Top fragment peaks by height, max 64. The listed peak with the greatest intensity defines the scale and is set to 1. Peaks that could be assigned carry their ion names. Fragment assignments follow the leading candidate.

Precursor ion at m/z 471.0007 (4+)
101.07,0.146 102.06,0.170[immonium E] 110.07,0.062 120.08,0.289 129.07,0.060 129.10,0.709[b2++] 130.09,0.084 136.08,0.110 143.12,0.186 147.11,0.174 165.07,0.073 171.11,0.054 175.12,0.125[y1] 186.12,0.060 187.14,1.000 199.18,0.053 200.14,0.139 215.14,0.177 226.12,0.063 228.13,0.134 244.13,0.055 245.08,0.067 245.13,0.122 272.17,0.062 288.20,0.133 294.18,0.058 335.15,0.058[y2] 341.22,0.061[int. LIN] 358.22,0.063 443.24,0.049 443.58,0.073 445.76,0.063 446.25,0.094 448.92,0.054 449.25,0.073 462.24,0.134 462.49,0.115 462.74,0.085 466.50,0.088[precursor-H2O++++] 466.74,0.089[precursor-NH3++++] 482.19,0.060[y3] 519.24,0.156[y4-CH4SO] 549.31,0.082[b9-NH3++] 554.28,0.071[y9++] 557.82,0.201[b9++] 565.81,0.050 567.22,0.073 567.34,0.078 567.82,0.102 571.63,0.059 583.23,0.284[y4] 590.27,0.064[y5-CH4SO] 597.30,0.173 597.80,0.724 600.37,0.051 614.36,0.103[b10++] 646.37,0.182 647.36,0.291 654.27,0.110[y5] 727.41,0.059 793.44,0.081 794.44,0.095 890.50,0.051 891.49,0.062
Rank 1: KKMEKELINLATM[+15.9949]C[+57.0215]R, probability 99%
Mods: oxidation on M13 and carbamidomethylation on C14; Chemical formula: C78H141N23O24S3; Calculated mass: 1879.9682 Da; Error: +2.9 ppm; Matched intensity: 28%; Bonds covered: 8 of 14; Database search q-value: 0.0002; Neutral mass: 1879.974 Da

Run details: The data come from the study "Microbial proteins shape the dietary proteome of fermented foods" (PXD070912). Bead-beating lysis in 5% SDS, S-Trap digestion with trypsin, 1 µg peptides on 75 cm PepMap C18 nanoLC, 140 min gradient, Orbitrap Exploris 480 DDA top-15. Sample details: material: tempeh; extract: SDS lysate, S-Trap tryptic peptides. Enzyme used for proteolysis: trypsin. How were the spectra acquired? On Orbitrap Exploris 480, using HCD.